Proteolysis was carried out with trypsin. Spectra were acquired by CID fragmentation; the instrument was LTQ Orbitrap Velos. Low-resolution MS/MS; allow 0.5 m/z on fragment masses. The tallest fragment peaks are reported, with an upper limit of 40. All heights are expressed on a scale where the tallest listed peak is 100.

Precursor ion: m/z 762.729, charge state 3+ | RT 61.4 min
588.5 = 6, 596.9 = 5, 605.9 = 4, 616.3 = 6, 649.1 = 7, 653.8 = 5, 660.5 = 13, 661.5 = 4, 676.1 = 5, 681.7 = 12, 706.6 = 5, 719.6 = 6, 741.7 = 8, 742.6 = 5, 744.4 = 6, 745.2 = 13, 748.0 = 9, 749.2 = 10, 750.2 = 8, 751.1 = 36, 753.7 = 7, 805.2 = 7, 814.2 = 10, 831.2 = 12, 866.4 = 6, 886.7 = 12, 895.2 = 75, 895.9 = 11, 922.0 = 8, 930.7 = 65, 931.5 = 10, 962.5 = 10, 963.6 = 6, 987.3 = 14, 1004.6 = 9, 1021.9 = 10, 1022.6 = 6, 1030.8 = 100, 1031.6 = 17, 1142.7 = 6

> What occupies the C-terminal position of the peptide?
R (arginine).

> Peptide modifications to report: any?
The answer is yes: oxidation on M17.

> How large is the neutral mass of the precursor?
2285.165 Da, i.e. (m/z − 1.00728) × 3.

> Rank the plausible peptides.
LLSIAGAYWHGIETNPM[+15.9949]LQR (99%)

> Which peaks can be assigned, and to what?
660.5: y5; 661.5: y5 isotope; 706.6: b13++; 748.0: b14-H2O++; 749.2: y12++; 814.2: b15++; 831.2: y13++; 866.4: y14++; 895.2: y15++; 930.7: y16++; 987.3: y17++; 1004.6: y8; 1030.8: y18++

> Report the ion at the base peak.
m/z: 1030.8 | Ion: y18++ | Description: the last 18 residues (SIAGAYWHGIETNPMLQR), charge 2+

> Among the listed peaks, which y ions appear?
y5, y8, y12, y13, y14, y15, y16, y17 and y18.